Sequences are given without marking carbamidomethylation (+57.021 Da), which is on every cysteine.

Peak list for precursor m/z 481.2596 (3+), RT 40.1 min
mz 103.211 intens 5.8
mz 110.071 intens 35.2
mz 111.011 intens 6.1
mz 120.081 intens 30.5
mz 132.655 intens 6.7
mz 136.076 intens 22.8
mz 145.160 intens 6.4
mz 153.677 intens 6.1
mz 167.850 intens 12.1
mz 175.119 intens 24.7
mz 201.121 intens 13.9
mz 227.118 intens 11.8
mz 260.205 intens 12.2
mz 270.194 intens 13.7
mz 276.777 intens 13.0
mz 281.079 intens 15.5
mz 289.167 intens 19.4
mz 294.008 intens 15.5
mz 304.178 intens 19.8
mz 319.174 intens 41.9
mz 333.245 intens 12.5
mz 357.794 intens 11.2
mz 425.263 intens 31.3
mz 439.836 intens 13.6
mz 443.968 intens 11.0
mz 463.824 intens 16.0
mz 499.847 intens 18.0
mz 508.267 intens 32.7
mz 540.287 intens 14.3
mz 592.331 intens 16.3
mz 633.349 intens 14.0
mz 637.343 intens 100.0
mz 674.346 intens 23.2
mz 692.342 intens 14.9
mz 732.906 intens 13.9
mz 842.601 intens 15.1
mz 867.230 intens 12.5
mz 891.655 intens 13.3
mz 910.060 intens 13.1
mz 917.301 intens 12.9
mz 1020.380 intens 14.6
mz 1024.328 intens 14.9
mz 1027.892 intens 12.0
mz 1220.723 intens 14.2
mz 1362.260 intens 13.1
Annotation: 110.071 is imm H; 175.119 is y1; 201.121 is internal SL; 304.178 is b3-H2O; 319.174 is y5^2; 425.263 is y3; 508.267 is b4; 540.287 is y4; 637.343 is y5; 674.346 is b6-H2O; 692.342 is b6
Match: HALWPSLPDLHR
Estimated confidence: secure
Modified residues: none | Molecular formula: C67H100N20O16 | Calculated mass: 1440.7626 Da | Error: -3.9 ppm | Intensity explained: 43% | Cleavages seen: 6 of 11 | Measured neutral mass: 1440.757 Da | Order taken from the database: H1-W4, P5-S6, L10-H11

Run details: Sample conditions: run type: standard. Note that fragmentation was by HCD. No biological sample was used; the peptides were synthesised.